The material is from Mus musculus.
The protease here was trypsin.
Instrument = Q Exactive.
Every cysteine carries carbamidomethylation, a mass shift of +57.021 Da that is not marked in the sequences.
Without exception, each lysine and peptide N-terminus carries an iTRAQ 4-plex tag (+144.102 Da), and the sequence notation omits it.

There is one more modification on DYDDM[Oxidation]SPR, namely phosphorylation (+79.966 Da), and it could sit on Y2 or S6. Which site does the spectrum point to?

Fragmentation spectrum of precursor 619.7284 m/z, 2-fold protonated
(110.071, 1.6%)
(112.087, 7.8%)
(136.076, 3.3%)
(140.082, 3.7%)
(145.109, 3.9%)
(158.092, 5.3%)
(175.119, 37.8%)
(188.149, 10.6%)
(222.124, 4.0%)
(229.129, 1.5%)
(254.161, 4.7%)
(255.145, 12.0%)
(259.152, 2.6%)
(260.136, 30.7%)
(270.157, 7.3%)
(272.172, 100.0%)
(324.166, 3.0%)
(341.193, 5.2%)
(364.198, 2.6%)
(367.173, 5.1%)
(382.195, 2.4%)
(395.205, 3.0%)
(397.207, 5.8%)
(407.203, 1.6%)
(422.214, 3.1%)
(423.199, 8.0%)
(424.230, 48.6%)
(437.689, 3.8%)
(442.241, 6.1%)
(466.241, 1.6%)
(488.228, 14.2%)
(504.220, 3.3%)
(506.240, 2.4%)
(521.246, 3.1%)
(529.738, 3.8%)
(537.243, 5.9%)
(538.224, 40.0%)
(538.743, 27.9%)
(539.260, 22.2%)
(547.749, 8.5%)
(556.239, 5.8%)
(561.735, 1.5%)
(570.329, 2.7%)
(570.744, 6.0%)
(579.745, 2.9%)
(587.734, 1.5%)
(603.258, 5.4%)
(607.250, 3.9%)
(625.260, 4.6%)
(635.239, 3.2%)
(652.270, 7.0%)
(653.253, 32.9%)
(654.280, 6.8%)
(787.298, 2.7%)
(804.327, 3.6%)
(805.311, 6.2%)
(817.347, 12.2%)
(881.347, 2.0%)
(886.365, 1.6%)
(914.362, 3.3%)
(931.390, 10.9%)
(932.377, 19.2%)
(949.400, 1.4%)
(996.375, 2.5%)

The site is S6: DYDDM[Oxidation]S[Phospho]PR. Localization to S6 is in line with b2 at 423.199, b3 at 538.224 and b4 at 653.253; localization to Y2 is not.

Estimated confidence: high, 99%
Interpreted peaks: 112.087 imm(R-NH3) | 136.076 imm(Y) | 145.109 tag ion | 158.092 y1-NH3 | 175.119 y1 | 254.161 y2-H2O | 255.145 y2-NH3 | 260.136 b1 | 272.172 y2 | 341.193 y3-H3PO4 | 395.205 a2 | 423.199 b2 | 488.228 y4-H3PO4 | 538.224 b3 | 570.744 prec-H3PO4 2+ | 587.734 prec-CH4SO 2+ | 603.258 y5-H3PO4 | 625.260 a4 | 635.239 b4-H2O | 653.253 b4 | 881.347 y7-H3PO4